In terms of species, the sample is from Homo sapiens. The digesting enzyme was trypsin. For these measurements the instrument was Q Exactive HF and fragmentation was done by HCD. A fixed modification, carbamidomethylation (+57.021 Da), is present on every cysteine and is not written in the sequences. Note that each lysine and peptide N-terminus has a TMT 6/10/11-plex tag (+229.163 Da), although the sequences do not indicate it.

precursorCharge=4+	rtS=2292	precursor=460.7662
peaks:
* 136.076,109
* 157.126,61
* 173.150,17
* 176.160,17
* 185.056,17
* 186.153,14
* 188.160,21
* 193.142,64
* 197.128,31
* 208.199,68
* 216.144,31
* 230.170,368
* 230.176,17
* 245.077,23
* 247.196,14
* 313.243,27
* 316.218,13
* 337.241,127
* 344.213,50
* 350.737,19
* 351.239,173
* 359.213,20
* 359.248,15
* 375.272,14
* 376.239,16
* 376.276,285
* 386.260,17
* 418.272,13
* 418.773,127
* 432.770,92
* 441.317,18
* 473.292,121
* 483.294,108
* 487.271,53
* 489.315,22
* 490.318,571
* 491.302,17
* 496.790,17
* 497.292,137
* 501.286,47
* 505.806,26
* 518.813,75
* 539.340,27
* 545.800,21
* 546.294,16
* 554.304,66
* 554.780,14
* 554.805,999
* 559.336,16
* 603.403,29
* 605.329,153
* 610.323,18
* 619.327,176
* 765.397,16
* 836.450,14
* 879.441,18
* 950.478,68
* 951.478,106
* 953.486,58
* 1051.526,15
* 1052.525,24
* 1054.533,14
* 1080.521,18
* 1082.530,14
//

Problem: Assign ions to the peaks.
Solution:
376.276 y1 +K
490.318 y2 +N
603.403 y3 +I
344.213 b1 +N
351.239 b2^2 +K
432.770 b3^2 +Y
497.292 b4^2 +E
554.805 b5^2 +D
619.327 b6^2 +E
359.248 y1-17
473.292 y2-17
545.800 b5-18^2
546.294 b5-17^2
610.323 b6-18^2
316.218 a1
245.077 ED internal
765.397 KYED internal
136.076 imm. Y
230.170 tag ion

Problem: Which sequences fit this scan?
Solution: {"NKYEDEINK": 0.99}

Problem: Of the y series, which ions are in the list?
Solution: y1, y2 and y3.

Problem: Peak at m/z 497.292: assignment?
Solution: The peak at m/z 497.292 is b4^2: the first 4 residues (NKYE), charge 2+.